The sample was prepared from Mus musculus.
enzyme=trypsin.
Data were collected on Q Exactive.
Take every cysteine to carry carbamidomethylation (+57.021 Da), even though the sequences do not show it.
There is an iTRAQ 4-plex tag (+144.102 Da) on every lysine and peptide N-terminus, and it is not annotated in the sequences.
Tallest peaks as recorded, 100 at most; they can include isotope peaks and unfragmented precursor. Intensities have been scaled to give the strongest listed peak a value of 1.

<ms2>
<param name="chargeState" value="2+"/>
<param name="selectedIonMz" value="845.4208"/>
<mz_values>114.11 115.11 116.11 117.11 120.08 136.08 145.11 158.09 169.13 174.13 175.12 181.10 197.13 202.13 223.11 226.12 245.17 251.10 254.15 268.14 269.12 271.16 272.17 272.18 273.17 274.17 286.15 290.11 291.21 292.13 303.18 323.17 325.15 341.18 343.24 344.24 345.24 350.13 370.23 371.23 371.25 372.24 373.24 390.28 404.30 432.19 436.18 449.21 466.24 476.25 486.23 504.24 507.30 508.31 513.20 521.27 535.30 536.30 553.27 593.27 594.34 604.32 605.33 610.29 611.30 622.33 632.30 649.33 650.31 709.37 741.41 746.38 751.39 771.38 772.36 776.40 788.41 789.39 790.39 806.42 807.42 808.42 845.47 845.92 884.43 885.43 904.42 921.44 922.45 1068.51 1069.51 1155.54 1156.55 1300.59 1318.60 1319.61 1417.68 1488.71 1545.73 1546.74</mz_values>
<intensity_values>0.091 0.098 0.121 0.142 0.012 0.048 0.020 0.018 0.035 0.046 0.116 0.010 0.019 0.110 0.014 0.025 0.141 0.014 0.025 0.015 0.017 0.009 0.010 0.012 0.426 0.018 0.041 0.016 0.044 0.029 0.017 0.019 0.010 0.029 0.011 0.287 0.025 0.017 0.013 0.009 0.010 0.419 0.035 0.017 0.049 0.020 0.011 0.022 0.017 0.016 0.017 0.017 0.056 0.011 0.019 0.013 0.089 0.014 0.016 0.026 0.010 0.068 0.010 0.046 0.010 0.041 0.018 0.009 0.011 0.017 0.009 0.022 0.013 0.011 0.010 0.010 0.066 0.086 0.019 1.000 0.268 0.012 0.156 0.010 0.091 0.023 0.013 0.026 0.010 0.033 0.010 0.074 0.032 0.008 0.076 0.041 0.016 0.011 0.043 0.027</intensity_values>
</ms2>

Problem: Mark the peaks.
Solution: 175.12 [y1] | 303.18 [y2] | 466.24 [y3] | 553.27 [y4] | 610.29 [y5] | 709.37 [y6] | 806.42 [y7] | 921.44 [y8] | 1068.51 [y9] | 1155.54 [y10] | 1318.60 [y11] | 1417.68 [y12] | 1488.71 [y13] | 202.13 [b1] | 273.17 [b2] | 372.24 [b3] | 535.30 [b4] | 622.33 [b5] | 884.43 [b7] | 158.09 [y1-NH3] | 286.15 [y2-NH3] | 449.21 [y3-NH3] | 593.27 [y5-NH3] | 788.41 [y7-H2O] | 789.39 [y7-NH3] | 904.42 [y8-NH3] | 1300.59 [y11-H2O] | 604.32 [b5-H2O] | 751.39 [b6-H2O] | 174.13 [a1] | 245.17 [a2] | 344.24 [a3] | 507.30 [a4] | 594.34 [a5] | 169.13 [int PV-CO] | 197.13 [int PV] | 223.11 [int YS-CO] | 251.10 [int YS] | 254.15 [int PVG] | 292.13 [int YQ] | 341.18 [int PVGS] | 350.13 [int SFD] | 436.18 [int GSYQ] | 504.24 [int PVGSY] | 513.20 [int YSFD] | 632.30 [int PVGSYQ] | 120.08 [immonium F] | 136.08 [immonium Y] | 145.11 [whole tag] | 114.11 [reporter] | 115.11 [reporter] | 116.11 [reporter] | 117.11 [reporter] | 274.17 [b2 isotope] | 345.24 [a3 isotope] | 373.24 [b3 isotope] | 508.31 [a4 isotope] | 536.30 [b4 isotope] | 605.33 [b5-H2O isotope] | 611.30 [y5 isotope] | 790.39 [y7-NH3 isotope] | 807.42 [y7 isotope] | 808.42 [y7 2nd isotope] | 885.43 [b7 isotope] | 922.45 [y8 isotope] | 1069.51 [y9 isotope] | 1156.55 [y10 isotope] | 1319.61 [y11 isotope]

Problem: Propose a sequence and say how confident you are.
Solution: GAVYSFDPVGSYQR 99%